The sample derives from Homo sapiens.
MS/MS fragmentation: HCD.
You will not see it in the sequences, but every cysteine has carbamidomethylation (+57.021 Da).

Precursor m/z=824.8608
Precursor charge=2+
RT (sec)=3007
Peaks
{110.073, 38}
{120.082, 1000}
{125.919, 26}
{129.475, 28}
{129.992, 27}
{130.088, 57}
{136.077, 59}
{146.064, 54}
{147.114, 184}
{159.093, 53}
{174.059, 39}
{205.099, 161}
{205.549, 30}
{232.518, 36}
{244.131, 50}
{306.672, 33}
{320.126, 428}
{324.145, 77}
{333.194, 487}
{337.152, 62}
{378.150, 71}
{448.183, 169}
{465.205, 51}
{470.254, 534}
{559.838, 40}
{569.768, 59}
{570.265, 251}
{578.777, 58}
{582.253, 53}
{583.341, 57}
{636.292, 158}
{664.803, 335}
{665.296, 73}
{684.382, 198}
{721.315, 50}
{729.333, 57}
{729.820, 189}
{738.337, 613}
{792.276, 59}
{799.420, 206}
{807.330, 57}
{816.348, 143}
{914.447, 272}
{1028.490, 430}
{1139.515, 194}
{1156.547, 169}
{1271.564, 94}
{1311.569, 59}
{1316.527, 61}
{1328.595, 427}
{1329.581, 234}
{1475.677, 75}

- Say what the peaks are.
  147.114 (y1), 333.194 (y2), 470.254 (y3), 583.341 (y4), 684.382 (y5), 799.420 (y6), 914.447 (y7), 1028.490 (y8), 1156.547 (y9), 578.777 (y9(2+)), 1271.564 (y10), 636.292 (y10(2+)), 1328.595 (y11), 664.803 (y11(2+)), 1475.677 (y12), 738.337 (y12(2+)), 174.059 (b1), 378.150 (b3), 1316.527 (b11), 130.088 (y1-17), 1139.515 (y9-17), 569.768 (y9-18(2+)), 570.265 (y9-17(2+)), 1311.569 (y11-17), 729.333 (y12-18(2+)), 729.820 (y12-17(2+)), 146.064 (a1), 816.348 (precursor-17(2+)), 205.099 (internal-FG), 320.126 (internal-FGD), 448.183 (internal-FGDQ), 110.073 (Imm-H), 120.082 (Imm-F), 159.093 (Imm-W)

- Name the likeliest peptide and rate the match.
  (+42.01)-MFGDQNDDTLHWK
Est. probability: 99%
Next best: none

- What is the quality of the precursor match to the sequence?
  The calculated value is m/z 824.8567, and the resulting error is +5.0 ppm.

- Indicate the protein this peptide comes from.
  Interleukin-13 receptor subunit alpha-1 (IL13RA1, P78552), residues 388 to 400.